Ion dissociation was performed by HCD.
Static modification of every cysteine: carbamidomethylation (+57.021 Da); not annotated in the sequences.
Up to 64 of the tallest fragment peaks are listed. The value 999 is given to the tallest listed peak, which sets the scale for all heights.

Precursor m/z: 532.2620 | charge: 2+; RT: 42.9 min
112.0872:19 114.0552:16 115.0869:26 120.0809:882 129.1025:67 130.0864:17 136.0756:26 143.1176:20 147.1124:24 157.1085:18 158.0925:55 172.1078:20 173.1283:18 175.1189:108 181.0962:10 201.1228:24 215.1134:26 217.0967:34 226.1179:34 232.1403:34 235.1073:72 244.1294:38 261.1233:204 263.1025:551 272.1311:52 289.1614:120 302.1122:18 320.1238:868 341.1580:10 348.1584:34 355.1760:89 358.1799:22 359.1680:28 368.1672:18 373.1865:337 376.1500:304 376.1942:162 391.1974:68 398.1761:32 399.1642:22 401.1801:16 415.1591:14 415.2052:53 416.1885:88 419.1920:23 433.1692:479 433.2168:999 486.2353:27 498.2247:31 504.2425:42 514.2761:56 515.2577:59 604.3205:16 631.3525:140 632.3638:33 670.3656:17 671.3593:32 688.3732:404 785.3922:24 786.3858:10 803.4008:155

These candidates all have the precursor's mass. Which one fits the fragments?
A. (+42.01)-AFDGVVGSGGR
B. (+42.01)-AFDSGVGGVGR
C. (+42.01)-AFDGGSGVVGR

A
Matching the b and y ions to the spectrum gives 12 for A, 7 for B and 9 for C.

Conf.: confident, 99%
Assigned peaks:
m/z 112.0872: immonium R-NH3
m/z 114.0552: b1+
m/z 120.0809: immonium F
m/z 157.1085: y1-H2O+
m/z 158.0925: y1-NH3+
m/z 175.1189: y1+
m/z 215.1134: y2-NH3+
m/z 226.1179: int(VGS-H2O)
m/z 232.1403: y2+
m/z 235.1073: int(FD-CO)
m/z 244.1294: int(VGS)
m/z 261.1233: b2+
m/z 263.1025: int(FD)
m/z 289.1614: y3+
m/z 320.1238: int(FDG)
m/z 348.1584: a3+
m/z 358.1799: y4-H2O+
m/z 359.1680: y4-NH3+
m/z 376.1500: b3+
m/z 376.1942: y4+
m/z 415.1591: b4-H2O+
m/z 415.2052: y5-H2O+
m/z 416.1885: y5-NH3+
m/z 419.1920: int(FDGV)
m/z 433.1692: b4+
m/z 433.2168: y5+
m/z 514.2761: y6-H2O+
m/z 515.2577: y6-NH3+
m/z 631.3525: y7+
m/z 670.3656: y8-H2O+
m/z 688.3732: y8+
m/z 785.3922: y9-H2O+
m/z 803.4008: y9+